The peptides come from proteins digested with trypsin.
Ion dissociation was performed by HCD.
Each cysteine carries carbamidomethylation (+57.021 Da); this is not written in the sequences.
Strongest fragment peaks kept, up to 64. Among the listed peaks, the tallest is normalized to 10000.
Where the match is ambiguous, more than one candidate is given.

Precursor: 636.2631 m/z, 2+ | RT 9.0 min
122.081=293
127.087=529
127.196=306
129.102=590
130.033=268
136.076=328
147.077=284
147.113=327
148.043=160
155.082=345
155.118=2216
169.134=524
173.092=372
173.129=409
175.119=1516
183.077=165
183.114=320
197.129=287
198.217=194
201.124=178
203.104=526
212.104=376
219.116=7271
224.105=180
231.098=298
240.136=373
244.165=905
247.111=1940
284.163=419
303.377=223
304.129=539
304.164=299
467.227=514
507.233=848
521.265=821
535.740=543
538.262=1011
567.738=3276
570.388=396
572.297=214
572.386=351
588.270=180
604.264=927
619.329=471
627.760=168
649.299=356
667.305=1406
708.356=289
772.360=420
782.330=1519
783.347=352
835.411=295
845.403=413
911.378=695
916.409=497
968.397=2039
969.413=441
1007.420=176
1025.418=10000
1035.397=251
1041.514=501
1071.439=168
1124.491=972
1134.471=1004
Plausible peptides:
1. M(ox)VGGEDEAYER 99%
PTMs: oxidation on M1
Molecular formula: C51H78N14O22S
Monoisotopic mass: 1270.5136 Da
Mass error: -1.5 ppm
Cleavages seen: 10 of 10
Peak assignments: 136.08: imm Y | 175.12: y1 | 183.11: b2-CH4SO | 219.12: a2 | 240.14: b3-CH4SO | 247.11: b2 | 304.13: b3 | 304.16: y2 | 467.23: y3 | 538.26: y4 | 604.26: precursor-CH4SO^2+ | 627.76: precursor-NH3^2+ | 649.30: y5-H2O | 667.31: y5 | 782.33: y6 | 911.38: y7 | 968.40: y8 | 1007.42: y9-H2O | 1025.42: y9 | 1124.49: y10